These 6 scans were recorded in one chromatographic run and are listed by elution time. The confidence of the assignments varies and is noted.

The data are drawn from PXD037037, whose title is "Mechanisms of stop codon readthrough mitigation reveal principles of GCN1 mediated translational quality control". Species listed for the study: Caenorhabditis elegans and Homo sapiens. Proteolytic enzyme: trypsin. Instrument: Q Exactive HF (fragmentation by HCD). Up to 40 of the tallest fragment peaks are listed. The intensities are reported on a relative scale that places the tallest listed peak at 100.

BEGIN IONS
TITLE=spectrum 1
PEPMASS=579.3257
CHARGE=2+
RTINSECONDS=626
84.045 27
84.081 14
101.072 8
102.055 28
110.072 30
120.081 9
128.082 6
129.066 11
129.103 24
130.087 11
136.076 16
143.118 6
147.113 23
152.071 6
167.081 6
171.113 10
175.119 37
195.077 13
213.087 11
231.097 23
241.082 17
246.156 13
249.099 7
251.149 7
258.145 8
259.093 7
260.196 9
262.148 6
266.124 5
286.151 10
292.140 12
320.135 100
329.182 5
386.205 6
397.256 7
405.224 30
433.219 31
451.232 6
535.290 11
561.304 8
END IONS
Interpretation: unassigned

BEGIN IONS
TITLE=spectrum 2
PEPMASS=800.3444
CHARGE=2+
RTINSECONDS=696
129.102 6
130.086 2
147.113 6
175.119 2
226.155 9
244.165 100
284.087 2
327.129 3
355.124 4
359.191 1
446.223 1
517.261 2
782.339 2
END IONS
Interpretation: unidentified

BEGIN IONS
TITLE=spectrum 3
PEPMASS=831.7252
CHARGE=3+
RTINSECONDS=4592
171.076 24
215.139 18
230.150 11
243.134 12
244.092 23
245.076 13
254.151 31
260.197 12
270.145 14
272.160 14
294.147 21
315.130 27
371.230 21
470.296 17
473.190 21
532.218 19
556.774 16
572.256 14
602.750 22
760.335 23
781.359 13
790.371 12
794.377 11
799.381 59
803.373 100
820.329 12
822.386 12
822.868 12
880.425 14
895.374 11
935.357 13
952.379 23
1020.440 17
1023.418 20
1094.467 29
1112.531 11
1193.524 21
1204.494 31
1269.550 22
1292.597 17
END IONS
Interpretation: unidentified

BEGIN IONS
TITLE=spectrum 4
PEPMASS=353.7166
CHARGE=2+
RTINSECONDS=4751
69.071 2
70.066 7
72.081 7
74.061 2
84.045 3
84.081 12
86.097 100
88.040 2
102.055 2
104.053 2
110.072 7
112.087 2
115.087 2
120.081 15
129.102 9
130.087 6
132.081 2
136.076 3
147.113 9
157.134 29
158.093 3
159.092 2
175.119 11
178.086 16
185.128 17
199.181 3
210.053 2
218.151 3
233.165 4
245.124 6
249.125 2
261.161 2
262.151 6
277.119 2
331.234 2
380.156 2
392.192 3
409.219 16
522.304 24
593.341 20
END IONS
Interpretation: no reliable match

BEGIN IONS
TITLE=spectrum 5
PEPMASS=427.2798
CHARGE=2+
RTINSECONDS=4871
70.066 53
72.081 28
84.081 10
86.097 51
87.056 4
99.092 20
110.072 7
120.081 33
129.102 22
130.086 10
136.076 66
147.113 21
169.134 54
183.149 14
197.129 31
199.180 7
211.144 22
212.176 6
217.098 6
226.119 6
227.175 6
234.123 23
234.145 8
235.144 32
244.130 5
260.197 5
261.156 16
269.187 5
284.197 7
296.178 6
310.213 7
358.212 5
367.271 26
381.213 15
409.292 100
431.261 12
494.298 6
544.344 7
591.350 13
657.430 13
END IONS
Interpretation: unknown

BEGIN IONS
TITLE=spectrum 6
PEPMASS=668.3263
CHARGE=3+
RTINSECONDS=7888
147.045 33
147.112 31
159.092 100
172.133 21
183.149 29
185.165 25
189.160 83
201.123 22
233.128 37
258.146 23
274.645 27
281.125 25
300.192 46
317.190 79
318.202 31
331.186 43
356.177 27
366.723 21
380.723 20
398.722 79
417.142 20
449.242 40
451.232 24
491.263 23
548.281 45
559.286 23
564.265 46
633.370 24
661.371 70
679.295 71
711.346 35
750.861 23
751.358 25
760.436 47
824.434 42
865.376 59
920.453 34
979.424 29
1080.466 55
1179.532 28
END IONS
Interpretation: no reliable match